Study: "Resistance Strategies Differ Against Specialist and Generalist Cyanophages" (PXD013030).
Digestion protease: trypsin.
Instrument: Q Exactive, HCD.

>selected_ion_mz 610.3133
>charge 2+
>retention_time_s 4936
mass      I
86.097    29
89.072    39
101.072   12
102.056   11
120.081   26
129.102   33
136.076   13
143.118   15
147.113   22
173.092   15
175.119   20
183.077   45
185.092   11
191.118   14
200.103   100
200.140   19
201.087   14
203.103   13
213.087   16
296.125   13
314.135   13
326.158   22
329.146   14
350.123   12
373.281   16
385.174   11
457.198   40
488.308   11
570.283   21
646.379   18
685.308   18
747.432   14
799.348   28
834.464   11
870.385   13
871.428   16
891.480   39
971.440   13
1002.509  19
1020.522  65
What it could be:
  AQEGSTGTN(+0.98)LLK - 0.99
Formula: C50H86N14O21; Monoisotopic mass: 1218.6092 Da; Error: +2.3 ppm; Intensity explained: 52%; Cleavages seen: 8 of 11; Residues the ladder does not order: A1-Q2, G7-T8
Assignments:
86.097	imm L/I
101.072	imm Q
102.056	imm E
129.102	y(1)-H2O
147.113	y(1)
183.077	b(2)-NH3
200.103	b(2)
329.146	b(3)
373.281	y(3)
488.308	y(4)
646.379	y(6)
747.432	y(7)
834.464	y(8)
891.480	y(9)
1002.509	y(10)-H2O
1020.522	y(10)